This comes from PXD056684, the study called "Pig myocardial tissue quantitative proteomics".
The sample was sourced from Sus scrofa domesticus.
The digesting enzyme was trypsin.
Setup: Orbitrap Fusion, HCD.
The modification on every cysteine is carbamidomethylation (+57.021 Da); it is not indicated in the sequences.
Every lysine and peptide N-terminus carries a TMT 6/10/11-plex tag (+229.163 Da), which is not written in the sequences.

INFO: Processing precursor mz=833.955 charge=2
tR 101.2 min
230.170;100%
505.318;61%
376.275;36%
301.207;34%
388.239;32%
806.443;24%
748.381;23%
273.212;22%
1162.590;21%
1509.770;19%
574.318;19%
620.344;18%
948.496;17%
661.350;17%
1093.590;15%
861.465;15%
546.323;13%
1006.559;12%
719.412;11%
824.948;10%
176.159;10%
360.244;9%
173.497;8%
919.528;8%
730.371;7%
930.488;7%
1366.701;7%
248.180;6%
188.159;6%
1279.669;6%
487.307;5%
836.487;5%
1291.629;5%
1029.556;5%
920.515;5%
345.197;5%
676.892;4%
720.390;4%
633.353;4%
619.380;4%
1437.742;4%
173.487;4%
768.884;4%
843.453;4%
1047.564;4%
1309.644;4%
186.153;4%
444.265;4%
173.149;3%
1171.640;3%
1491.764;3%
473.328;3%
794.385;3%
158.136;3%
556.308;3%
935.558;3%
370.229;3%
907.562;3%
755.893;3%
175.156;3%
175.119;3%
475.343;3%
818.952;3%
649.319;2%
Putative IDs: {"ASWSSLSVDEK": "99%"}
PTMs: only the fixed ones
Calculated monoisotopic mass: 1665.8979 Da
Matched intensity: 81%
Backbone bonds with an ion: 10 of 10
Measured neutral mass: 1665.895 Da
Order taken from the database: none
Fragment assignments:
  376.28 y1
  505.32 y2
  620.34 y3
  719.41 y4
  806.44 y5
  919.53 y6
  1006.56 y7
  1093.59 y8
  1279.67 y9
  1366.70 y10
  301.21 b1
  388.24 b2
  574.32 b3
  661.35 b4
  748.38 b5
  861.47 b6
  948.50 b7
  1047.56 b8
  1162.59 b9
  1291.63 b10
  487.31 y2-H2O
  370.23 b2-H2O
  556.31 b3-H2O
  730.37 b5-H2O
  843.45 b6-H2O
  930.49 b7-H2O
  1029.56 b8-H2O
  273.21 a1
  360.24 a2
  546.32 a3
  633.35 a4
  720.39 a5
  824.95 p-H2O 2+
  230.17 cleaved tag